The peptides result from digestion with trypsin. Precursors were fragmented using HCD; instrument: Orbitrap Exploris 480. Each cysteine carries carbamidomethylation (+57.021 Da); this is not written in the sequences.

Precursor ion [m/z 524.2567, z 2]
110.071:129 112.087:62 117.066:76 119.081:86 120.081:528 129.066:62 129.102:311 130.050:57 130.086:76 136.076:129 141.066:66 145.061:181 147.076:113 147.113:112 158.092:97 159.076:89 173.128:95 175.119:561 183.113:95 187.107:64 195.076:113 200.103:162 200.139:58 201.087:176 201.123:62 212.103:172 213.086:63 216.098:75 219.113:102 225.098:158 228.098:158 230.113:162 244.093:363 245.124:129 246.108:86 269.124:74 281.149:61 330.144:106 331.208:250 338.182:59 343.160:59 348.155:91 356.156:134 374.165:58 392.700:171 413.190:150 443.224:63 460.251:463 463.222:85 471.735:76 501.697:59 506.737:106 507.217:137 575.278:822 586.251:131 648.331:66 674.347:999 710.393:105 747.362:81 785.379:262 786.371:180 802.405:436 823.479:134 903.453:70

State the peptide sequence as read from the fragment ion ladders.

Given a precursor m/z of 524.2567 and a charge of 2+, the neutral mass equals 1046.499 Da.

y fragments, read from the C-terminus, starting with one water and one proton (19.018):
y1 175.119: +156.101 = R
y? 331.208: +156.089 = a gap (could be R, or G + V, in either order)
y? 460.251: +129.043 = E
y? 575.278: +115.027 = D
y? 674.347: +99.069 = V
y? 802.405: +128.058 = Q
y? 903.453: +101.048 = T
Beyond the last y ion, up to the whole peptide (MH+): 144.05 = a gap (could be G + S, in either order)

b ions, from the N-terminus, starting at a proton (1.007):
b2 145.061: +144.054 = a gap (could be G + S, in either order)
b3 246.108: +101.047 = T
b4 374.165: +128.057 = Q

Together the steps give <gap 144.054>TQVDE<gap 156.089>R, with each open stretch written as its mass.

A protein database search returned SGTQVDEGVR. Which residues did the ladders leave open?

144.054: SG, 144.053 by calculation
156.089: GV, 156.090 by calculation
The whole peptide comes to 1046.499 Da, against 1046.499 measured.

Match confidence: very strong
Peak labels:
* 175.119 = y1 +R
* 331.208 = y3 +GV
* 460.251 = y4 +E
* 575.278 = y5 +D
* 674.347 = y6 +V
* 802.405 = y7 +Q
* 903.453 = y8 +T
* 145.061 = b2 +SG
* 246.108 = b3 +T
* 374.165 = b4 +Q
* 158.092 = y1-NH3
* 443.224 = y4-NH3
* 785.379 = y7-NH3
* 392.700 = y7-H2O^2+
* 471.735 = y9-H2O^2+
* 228.098 = b3-H2O
* 356.156 = b4-H2O
* 117.066 = a2
* 141.066 = int(GT-H2O)
* 159.076 = int(GT)
* 212.103 = int(TQ-H2O)
* 230.113 = int(TQ)
* 343.160 = int(QVD)
* 112.087 = R-NH3 immonium